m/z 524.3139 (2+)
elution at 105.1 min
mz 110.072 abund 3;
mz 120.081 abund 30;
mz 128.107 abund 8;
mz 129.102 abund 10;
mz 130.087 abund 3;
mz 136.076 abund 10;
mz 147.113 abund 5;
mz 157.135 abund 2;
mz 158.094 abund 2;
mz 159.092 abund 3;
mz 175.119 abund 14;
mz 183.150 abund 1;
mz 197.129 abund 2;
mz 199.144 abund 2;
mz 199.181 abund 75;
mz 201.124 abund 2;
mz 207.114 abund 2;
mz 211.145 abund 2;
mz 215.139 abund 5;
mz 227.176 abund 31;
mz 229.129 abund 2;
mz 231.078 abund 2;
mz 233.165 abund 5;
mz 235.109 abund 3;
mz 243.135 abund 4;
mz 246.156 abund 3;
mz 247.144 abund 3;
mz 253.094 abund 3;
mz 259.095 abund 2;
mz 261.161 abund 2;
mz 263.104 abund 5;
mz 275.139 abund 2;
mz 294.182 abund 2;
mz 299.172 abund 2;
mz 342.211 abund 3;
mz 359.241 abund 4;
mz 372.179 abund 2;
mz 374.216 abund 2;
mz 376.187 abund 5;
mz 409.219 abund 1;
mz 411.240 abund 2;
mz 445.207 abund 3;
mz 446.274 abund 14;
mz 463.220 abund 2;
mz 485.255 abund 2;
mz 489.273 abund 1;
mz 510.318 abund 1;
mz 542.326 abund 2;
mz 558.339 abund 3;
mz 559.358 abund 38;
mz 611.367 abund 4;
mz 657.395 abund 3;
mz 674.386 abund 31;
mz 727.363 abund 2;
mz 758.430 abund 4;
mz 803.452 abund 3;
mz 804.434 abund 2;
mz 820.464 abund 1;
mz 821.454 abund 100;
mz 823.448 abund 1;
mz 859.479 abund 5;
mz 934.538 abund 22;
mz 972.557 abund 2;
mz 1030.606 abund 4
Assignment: ILFDLSLAR
Confidence in the match: 0.99
Modifications: none
Formula: C49H82N12O13
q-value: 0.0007
Neutral mass: 1046.613 Da
Order not fixed by the main ion series: none
Marked peaks:
821.454 y7
199.181 a2
559.358 y5
674.386 y6
227.176 b2
120.081 F immonium
934.538 y8
175.119 y1
446.274 y4
263.104 int. FD
376.187 int. LFD
233.165 int. LF-CO
359.241 y3
235.109 int. FD-CO
246.156 y2
342.211 y3-NH3
201.124 int. LS
804.434 y7-NH3
261.161 int. LF
229.129 y2-NH3
463.220 int. FDLS
158.094 y1-NH3
542.326 y5-NH3
489.273 b4
Probable co-eluting peptide: ILLEELTFTVHVR (3+), giving y4 510.318, y5 611.367, y6 758.430, y7 859.479

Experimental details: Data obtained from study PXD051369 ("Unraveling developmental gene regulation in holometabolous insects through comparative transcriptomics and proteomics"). Material from Bombyx mori was analysed. Experimental condition: material: whole animal; time: pupa, day 3 post-pupation; stage: pupa. Enzyme: trypsin. The instrument was Orbitrap Exploris 480, and the fragmentation method was HCD.